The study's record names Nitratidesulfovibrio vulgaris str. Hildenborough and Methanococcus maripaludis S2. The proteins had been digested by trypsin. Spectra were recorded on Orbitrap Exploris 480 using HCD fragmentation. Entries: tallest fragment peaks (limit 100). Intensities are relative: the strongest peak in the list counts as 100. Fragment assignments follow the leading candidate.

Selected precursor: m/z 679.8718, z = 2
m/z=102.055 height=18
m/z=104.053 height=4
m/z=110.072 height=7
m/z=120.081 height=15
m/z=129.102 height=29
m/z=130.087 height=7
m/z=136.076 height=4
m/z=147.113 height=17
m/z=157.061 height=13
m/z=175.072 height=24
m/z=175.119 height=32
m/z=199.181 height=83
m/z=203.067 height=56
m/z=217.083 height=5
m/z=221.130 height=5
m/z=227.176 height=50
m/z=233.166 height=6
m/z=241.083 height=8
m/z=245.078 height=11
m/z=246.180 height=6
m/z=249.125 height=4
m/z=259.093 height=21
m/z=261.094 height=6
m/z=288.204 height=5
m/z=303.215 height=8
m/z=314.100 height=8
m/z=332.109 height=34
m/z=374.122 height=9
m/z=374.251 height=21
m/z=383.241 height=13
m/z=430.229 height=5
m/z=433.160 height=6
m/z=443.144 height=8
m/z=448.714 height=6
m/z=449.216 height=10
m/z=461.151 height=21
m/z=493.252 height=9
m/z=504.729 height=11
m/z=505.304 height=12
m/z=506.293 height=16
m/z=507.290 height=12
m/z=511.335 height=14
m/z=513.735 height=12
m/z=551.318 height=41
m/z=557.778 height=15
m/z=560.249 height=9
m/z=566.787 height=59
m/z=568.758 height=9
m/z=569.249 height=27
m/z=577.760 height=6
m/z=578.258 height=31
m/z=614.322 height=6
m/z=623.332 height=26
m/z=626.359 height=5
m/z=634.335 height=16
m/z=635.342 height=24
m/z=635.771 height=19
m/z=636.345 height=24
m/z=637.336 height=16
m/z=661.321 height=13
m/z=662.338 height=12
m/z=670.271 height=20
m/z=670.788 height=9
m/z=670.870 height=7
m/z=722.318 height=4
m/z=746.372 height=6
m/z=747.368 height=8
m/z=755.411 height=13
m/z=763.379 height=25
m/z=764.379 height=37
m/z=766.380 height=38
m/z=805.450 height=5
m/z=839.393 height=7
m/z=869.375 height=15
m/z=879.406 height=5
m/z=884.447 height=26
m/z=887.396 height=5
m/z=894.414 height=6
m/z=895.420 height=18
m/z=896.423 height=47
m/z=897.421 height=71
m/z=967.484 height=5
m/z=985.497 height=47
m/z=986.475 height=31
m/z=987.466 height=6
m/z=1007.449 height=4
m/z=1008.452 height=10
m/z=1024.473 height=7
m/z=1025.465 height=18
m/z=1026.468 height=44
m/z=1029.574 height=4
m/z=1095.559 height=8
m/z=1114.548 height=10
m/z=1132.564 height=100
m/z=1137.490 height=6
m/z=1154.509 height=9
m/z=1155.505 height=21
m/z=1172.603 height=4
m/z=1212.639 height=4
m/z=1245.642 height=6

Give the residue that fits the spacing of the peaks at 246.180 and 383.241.
The step is 137.061; histidine (H) has residue mass 137.059 and matches it.

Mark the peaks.
1132.564 [y9], 199.181 [a2], 566.787 [y9²⁺], 227.176 [b2], 985.497 [y8], 129.102 [y1-H2O], 884.447 [y7], 623.332 [y10²⁺], 102.055 [E immonium], 147.113 [y1], 120.081 [F immonium], 557.778 [y9-H2O²⁺], 511.335 [y4], 755.411 [y6], 383.241 [y3], 1114.548 [y9-H2O], 493.252 [y8²⁺], 374.122 [EED internal], 1095.559 [b9-H2O], 130.087 [y1-NH3], 670.870 [prec-H2O²⁺], 110.072 [H immonium], 246.180 [y2], 614.322 [y10-H2O²⁺], 1245.642 [y10], 626.359 [y5], 967.484 [y8-H2O], 1212.639 [b10]

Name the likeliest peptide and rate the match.
IIFTEEDKHVK
Reliability: high, 99%

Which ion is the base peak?
m/z 1132.564, ion y9, the last 9 residues (FTEEDKHVK), charge 1+.

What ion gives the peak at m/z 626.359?
The peak at m/z 626.359 is y5: the last 5 residues (DKHVK), charge 1+.